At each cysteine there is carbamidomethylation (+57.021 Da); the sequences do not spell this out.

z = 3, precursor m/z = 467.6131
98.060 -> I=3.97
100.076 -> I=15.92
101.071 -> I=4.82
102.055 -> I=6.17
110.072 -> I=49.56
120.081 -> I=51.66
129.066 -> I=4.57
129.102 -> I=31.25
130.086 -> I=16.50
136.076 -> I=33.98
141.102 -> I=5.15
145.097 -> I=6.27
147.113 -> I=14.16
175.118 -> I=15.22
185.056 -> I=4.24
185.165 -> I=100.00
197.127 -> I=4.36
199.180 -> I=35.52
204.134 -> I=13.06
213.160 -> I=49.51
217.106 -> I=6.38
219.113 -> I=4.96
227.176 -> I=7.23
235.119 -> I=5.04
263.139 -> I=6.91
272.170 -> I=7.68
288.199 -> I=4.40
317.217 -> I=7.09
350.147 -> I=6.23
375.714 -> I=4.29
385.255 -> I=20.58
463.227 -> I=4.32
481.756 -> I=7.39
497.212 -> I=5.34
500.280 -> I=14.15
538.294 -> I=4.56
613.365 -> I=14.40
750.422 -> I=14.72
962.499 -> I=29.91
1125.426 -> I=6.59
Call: IVILPDHLDIPR
Conf.: high, 99%
Monoisotopic mass: 1399.8187 Da | Error: -0.9 ppm | Intensity explained: 59% | Bond coverage: 9 of 11 | Protein: Ubiquitin carboxyl-terminal hydrolase (USP5, H0ZSU5) | Protein's organism: Taeniopygia guttata | Observed mass: 1399.817 Da | Residues the ladder does not order: I1-V2, P5-D6
What each peak is: 110.072 imm H, 175.118 y1, 185.165 a2, 199.180 int IL-CO, 213.160 b2, 227.176 int IL, 272.170 y2, 350.147 int PDH, 375.714 y6^2, 385.255 y3, 463.227 int LPDH, 481.756 y8^2, 500.280 y4, 538.294 y9^2, 613.365 y5, 750.422 y6, 962.499 y8

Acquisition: Organism: Taeniopygia guttata. Gonads dounced in RIPA buffer, 150 µg protein run on NuPAGE gel, 4 molecular-weight fractions per sample, in-gel trypsin digestion, StageTip desalting; EASY-nLC 1200 C18 215-min gradient, Q Exactive HF Top20 DDA, MaxQuant LFQ. The sample: run type: fraction series; extract: RIPA buffer protein extract, SDS-PAGE in-gel tryptic digest. The protease used was trypsin. Fragmentation was carried out by HCD.